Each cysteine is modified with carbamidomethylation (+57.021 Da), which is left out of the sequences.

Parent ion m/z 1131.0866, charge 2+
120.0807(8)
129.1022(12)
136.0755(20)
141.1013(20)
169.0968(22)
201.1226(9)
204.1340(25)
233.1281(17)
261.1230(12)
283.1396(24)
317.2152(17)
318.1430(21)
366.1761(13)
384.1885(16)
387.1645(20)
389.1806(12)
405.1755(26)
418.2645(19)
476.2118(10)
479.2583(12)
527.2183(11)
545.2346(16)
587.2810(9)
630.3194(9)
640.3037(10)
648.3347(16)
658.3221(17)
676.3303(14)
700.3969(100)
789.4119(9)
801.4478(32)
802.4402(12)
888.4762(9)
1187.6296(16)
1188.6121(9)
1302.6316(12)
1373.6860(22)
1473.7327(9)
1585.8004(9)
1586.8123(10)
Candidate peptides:
1. APYGSSILVADGTEVTPGQTIGK	99%
Mods: none; Explained intensity: 78%; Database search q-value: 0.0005; Neutral mass: 2260.159 Da
Ion assignments:
- y2, 204.1340
- y3, 317.2152
- y4, 418.2645
- y7, 700.3969
- y8, 801.4478
- y12, 1187.6296
- y14, 1373.6860
- b2, 169.0968
- b4, 389.1806
- b5, 476.2118
- b7, 676.3303
- b8, 789.4119
- b9, 888.4762
- y1-H2O, 129.1022
- b6-H2O, 545.2346
- b7-H2O, 658.3221
- a2, 141.1013
- a7, 648.3347
- internal SI, 201.1226
- internal PY-CO, 233.1281
- internal PY, 261.1230
- internal PGQ, 283.1396
- internal PYG, 318.1430
- internal TPGQ, 384.1885
- internal PYGS, 405.1755
- Imm-Y, 136.0755

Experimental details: Proteolysis: trypsin. Spectra were recorded on Q Exactive using HCD fragmentation.